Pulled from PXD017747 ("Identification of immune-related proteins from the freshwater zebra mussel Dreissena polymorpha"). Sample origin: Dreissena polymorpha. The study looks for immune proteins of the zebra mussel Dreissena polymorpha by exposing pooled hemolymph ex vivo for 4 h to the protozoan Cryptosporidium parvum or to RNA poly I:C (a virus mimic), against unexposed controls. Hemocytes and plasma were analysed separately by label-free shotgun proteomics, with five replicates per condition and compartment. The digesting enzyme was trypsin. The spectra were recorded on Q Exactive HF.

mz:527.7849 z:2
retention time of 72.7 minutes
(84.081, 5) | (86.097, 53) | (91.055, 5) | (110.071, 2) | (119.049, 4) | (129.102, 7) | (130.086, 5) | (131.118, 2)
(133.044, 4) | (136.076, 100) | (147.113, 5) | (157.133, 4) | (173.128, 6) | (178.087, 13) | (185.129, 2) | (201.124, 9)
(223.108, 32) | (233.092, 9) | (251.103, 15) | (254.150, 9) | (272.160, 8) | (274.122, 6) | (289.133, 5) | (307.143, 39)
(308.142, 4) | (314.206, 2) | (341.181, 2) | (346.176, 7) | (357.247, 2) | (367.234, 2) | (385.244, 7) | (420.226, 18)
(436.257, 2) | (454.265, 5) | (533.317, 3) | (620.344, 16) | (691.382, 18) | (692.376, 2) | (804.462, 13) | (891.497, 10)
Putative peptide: YSLASLLC[Carbamidomethyl]K (prob. 99%)
Mods: carbamidomethylation on C8
Chemical formula: C47H79N11O14S
Calculated mass: 1053.5529 Da
Error: +2.3 ppm
Share of listed intensity explained: 90%
Measured neutral mass: 1053.555 Da
Annotation: 84.081 is immonium K-NH3, 86.097 is immonium L/I, 129.102 is y_1-H2O, 130.086 is y_1-NH3, 133.044 is immonium C(cam), 136.076 is immonium Y, 147.113 is y_1, 157.133 is int(LA-CO), 173.128 is int(SL-CO), 185.129 is int(LA), 201.124 is int(SL), 223.108 is a_2, 233.092 is b_2-H2O, 251.103 is b_2, 254.150 is int(SLA-H2O), 272.160 is int(SLA), 274.122 is int(LC[Carbamidomethyl]), 289.133 is y_2-H2O, 307.143 is y_2, 314.206 is int(SLL), 346.176 is b_3-H2O, 385.244 is int(LASL), 420.226 is y_3, 533.317 is y_4, 620.344 is y_5, 691.382 is y_6, 804.462 is y_7, 891.497 is y_8